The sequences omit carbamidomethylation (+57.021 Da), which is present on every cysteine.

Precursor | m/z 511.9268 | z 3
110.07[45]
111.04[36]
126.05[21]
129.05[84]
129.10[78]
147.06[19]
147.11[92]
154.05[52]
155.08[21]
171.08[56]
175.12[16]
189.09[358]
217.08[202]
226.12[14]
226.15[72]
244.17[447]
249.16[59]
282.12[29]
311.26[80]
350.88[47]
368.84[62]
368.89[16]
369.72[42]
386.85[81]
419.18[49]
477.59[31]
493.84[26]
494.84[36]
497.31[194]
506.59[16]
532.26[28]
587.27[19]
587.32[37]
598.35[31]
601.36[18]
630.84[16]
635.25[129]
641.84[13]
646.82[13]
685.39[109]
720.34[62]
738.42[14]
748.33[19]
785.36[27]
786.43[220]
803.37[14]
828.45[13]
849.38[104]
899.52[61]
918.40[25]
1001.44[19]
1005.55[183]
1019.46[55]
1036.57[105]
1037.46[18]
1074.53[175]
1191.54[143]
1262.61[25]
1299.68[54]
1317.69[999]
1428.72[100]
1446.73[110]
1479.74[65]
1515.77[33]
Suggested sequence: SEGSHHITSTPGVPK
Estimated probability: 99%
Close rivals: -
Molecular formula: C65H104N20O23
Theoretical neutral mass: 1532.7583 Da
Precursor mass error: +0.2 ppm
Share of listed intensity explained: 75%
Backbone bonds with an ion: 13 of 14
Protein: Signal-induced proliferation-associated 1-like protein 1 (SIPA1L1, O43166)
Protein positions: 59-73
Organism: Homo sapiens
Annotated peaks: y1 147.11, y2 244.17, y5 497.31, y5^2 249.16, y6 598.35, y7 685.39, y8 786.43, y9 899.52, y10 1036.57, y11^2 587.32, y12^2 630.84, y13 1317.69, y14 1446.73, b2 217.08, b6 635.25, b7 748.33, b8 849.38, b10 1037.46, b12 1191.54, y1-H2O 129.10, y2-H2O 226.15, y13-H2O 1299.68, y14-H2O 1428.72, b9-H2O 918.40, b10-H2O 1019.46, b12-H2O^2 587.27, a2 189.09, a7 720.34, internal-PG 155.08, internal-GSH 282.12, internal-GSHH 419.18, imm(H) 110.07

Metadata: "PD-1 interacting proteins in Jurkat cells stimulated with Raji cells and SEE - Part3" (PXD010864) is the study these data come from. organism=Homo sapiens. Sample conditions: strain: Jurkat T cells with Raji B cells; material: cell lysate; extract: Strep-Tactin affinity purification of PD-1 complexes. Protease: trypsin. Tandem mass spectra were obtained on Orbitrap Fusion Lumos. Peaks come from MaxQuant's processed lists, in which most multiply charged fragments are given as 1+.